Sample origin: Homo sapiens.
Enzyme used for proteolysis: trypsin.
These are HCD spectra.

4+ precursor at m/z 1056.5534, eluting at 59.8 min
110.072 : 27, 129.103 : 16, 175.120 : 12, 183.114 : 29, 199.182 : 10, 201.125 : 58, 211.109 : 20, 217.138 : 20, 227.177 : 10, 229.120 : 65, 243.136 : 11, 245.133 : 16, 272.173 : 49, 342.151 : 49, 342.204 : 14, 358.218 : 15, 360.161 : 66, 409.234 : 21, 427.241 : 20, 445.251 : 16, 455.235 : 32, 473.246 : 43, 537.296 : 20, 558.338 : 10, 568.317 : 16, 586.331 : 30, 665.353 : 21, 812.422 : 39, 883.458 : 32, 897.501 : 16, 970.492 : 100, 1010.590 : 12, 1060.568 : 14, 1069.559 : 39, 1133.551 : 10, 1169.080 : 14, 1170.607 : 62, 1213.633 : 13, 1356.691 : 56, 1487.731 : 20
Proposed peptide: EVMILITGAHKAFALYKAIEEGVNHMWTVSAFQQHPR
P(correct): 99%
Lower-ranked matches: none close
Modified residues: none; Formula: C193H296N52O51S2; Calculated monoisotopic mass: 4222.1608 Da; Precursor error: +5.6 ppm; Explained intensity: 88%; Bond coverage: 18 of 36
Marked peaks: 110.072 = imm. H, 175.120 = y1, 199.182 = int(IL-28), 201.125 = a2, 211.109 = b2-18, 217.138 = int(MI-28), 227.177 = int(IL), 229.120 = b2, 243.136 = int(IE), 245.133 = int(MI), 272.173 = y2, 342.151 = b3-18, 358.218 = int(MIL), 360.161 = b3, 409.234 = y3, 445.251 = a4, 455.235 = b4-18, 473.246 = b4, 537.296 = y4, 558.338 = a5, 568.317 = b5-18, 586.331 = b5, 665.353 = y5, 812.422 = y6, 883.458 = y7, 970.492 = y8, 1069.559 = y9, 1133.551 = y19^2+, 1169.080 = y20^2+, 1170.607 = y10, 1356.691 = y11, 1487.731 = y12